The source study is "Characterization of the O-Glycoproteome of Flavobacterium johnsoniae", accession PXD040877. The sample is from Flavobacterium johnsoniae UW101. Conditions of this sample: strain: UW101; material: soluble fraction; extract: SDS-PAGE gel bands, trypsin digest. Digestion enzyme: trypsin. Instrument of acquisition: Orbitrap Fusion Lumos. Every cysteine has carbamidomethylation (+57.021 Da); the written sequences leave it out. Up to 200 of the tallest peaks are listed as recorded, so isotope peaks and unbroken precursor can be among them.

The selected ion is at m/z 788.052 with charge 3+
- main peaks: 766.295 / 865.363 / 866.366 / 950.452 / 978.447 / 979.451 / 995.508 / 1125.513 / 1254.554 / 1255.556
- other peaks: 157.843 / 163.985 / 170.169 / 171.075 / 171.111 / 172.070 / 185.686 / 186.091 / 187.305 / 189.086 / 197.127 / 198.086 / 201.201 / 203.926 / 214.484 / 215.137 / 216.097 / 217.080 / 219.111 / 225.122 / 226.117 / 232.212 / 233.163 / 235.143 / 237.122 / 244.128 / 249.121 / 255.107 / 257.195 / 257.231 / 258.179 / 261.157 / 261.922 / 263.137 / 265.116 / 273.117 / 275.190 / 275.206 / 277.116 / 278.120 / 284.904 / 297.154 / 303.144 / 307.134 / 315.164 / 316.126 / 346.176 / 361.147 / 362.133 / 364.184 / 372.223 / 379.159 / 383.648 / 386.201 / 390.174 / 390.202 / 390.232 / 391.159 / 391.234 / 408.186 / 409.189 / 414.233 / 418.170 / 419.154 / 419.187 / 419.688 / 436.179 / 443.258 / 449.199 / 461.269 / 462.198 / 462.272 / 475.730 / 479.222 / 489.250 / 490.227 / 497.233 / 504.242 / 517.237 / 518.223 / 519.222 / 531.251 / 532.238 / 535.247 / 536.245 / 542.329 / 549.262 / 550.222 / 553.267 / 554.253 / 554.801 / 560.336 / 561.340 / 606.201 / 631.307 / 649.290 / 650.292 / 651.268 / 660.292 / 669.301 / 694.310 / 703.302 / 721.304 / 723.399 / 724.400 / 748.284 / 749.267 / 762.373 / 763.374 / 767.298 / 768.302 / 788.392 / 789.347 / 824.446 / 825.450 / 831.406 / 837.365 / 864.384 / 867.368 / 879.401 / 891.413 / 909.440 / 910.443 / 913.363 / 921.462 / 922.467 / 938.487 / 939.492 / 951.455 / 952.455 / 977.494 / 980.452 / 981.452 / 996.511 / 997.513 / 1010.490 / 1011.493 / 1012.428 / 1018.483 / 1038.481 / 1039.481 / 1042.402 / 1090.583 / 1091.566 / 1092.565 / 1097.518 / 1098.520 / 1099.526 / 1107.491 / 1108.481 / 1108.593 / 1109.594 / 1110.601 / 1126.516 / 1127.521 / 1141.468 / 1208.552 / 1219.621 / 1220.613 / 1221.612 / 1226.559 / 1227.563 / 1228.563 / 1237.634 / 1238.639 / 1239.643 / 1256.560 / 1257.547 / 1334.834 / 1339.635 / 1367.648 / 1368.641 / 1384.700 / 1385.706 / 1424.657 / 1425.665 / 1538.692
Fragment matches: 275.206 y2 +KK, 390.232 y3 +D, 461.269 y4 +A, 560.336 y5 +V, 723.399 y6 +Y, 824.446 y7 +T, 938.487 y8 +N, 995.508 y9 +G, 1108.593 y10 +L, 554.801 y10(2+), 1237.634 y11 +E, 1384.700 y12 +F, 217.080 b2 +SE, 536.245 b4 +YR, 651.268 b5 +D, 766.295 b6 +D, 383.648 b6(2+), 865.363 b7 +V, 978.447 b8 +L, 1125.513 b9 +F, 1254.554 b10 +E, 1367.648 b11 +L, 1424.657 b12 +G, 1538.692 b13 +N, 257.195 y2-H2O, 258.179 y2-NH3, 372.223 y3-H2O, 443.258 y4-H2O, 542.329 y5-H2O, 921.462 y8-NH3, 977.494 y9-H2O, 489.250 y9-H2O(2+), 1090.583 y10-H2O, 1091.566 y10-NH3, 1219.621 y11-H2O, 362.133 b3-H2O, 748.284 b6-H2O, 749.267 b6-NH3, 1108.481 b9-NH3, 554.253 b9-H2O(2+), 189.086 a2, 837.365 a7, 950.452 a8, 1097.518 a9, 1226.559 a10, 1339.635 a11, 171.111 internal LG, 172.070 internal GN, 198.086 internal NT-H2O, 216.097 internal NT, 233.163 internal LF-CO, 235.143 internal YV-CO, 237.122 internal TY-CO, 244.128 internal DK, 249.121 internal FE-CO, 255.107 internal GNT-H2O, 261.157 internal LF, 263.137 internal YV, 265.116 internal TY, 273.117 internal GNT, 277.116 internal FE, 315.164 internal ADK, 346.176 internal TYV-H2O, 361.147 internal NTY-H2O, 364.184 internal TYV, 379.159 internal NTY, 386.201 internal LGNT, 390.202 internal LFE, 414.233 internal VADK, 436.179 internal GNTY, 449.199 internal YVAD, 550.222 internal YRDD, 278.120 internal FE M+1, 391.234 y3 M+1, 462.272 y4 M+1, 561.340 y5 M+1, 724.400 y6 M+1, 767.298 b6 M+1, 768.302 b6 M+2, 825.450 y7 M+1, 866.366 b7 M+1, 867.368 b7 M+2, 922.467 y8-NH3 M+1, 939.492 y8 M+1, 951.455 a8 M+1, 952.455 a8 M+2, 979.451 b8 M+1, 980.452 b8 M+2, 981.452 b8 M+3, 996.511 y9 M+1, 997.513 y9 M+2, 1092.565 y10-NH3 M+1, 1098.520 a9 M+1, 1099.526 a9 M+2, 1109.594 y10 M+1, 1110.601 y10 M+2, 1126.516 b9 M+1, 1127.521 b9 M+2, 1227.563 a10 M+1, 1228.563 a10 M+2, 1238.639 y11 M+1, 1239.643 y11 M+2, 1255.556 b10 M+1, 1256.560 b10 M+2, 1368.641 b11 M+1, 1385.706 y12 M+1, 1425.665 b12 M+1
Peptide call: SEYRDDVLFELGNTYVADKK
Assignment confidence: 0.99
Elemental formula: C105H160N26O36
Theoretical neutral mass: 2361.1489 Da
Matched intensity: 85%
Bonds covered: 16 of 19
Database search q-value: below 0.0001
Taxon: Flavobacterium johnsoniae
Residues the ladder does not order: S1-E2, Y3-R4